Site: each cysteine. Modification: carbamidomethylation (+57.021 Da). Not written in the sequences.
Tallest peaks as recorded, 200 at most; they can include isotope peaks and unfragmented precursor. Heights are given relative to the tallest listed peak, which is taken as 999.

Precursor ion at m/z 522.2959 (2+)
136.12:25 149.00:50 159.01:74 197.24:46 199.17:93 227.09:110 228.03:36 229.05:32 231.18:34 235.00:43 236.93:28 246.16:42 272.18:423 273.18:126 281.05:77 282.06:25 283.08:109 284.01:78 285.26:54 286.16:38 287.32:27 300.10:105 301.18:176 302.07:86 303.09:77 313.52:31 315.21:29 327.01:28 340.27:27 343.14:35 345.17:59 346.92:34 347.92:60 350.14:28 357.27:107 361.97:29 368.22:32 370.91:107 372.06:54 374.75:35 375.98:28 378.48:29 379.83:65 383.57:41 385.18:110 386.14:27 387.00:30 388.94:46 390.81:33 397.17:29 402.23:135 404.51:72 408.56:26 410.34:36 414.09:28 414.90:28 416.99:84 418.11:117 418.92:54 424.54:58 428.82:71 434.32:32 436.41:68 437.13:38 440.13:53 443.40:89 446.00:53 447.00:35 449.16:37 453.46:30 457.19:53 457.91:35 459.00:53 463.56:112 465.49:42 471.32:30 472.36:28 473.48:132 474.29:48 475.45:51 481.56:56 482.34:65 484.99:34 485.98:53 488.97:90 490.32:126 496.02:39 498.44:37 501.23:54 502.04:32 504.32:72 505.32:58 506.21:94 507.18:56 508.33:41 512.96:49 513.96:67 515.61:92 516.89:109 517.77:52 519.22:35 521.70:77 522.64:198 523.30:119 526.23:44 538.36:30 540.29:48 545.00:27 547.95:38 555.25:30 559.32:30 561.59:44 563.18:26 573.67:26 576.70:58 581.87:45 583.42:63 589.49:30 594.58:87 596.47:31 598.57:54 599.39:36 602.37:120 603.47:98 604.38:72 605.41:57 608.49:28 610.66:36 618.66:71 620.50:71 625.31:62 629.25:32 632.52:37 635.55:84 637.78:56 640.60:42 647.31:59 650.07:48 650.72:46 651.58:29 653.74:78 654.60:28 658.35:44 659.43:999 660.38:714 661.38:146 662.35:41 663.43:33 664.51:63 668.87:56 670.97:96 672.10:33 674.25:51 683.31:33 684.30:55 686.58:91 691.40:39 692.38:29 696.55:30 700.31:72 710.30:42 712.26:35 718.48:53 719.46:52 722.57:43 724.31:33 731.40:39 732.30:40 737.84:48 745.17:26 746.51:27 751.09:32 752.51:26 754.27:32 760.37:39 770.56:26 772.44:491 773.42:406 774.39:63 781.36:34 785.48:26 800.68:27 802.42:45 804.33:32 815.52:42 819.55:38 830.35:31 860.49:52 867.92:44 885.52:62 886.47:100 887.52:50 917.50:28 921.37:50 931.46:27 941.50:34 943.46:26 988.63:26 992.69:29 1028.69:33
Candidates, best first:
  SALIGEAVGAR, 99%
PTMs: none | Elemental formula: C44H78N14O15 | Calculated mass: 1042.5771 Da | Precursor mass error: +0.1 ppm | Bonds covered: 6 of 10 | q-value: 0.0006 | Order not shown by the fragments: S1-A2, E6-A7, V8-G9, A10-R11
Identified fragments:
m/z 246.16: y_2
m/z 272.18: b_3
m/z 357.27: a_4
m/z 385.18: b_4 or y_4-NH3
m/z 402.23: y_4
m/z 443.40: y_9 2+
m/z 602.37: y_6
m/z 659.43: y_7
m/z 772.44: y_8
m/z 885.52: y_9

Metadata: Biological source: Homo sapiens. Experimental condition: strain: HEK293 Flp-In T-REx; material: centrosome-nucleus complexes; extract: streptavidin pull-down (BioID). The digesting enzyme was trypsin. Spectra from Orbitrap Fusion, fragmentation method CID. Fragments were measured at unit resolution, so match them within 0.5 m/z.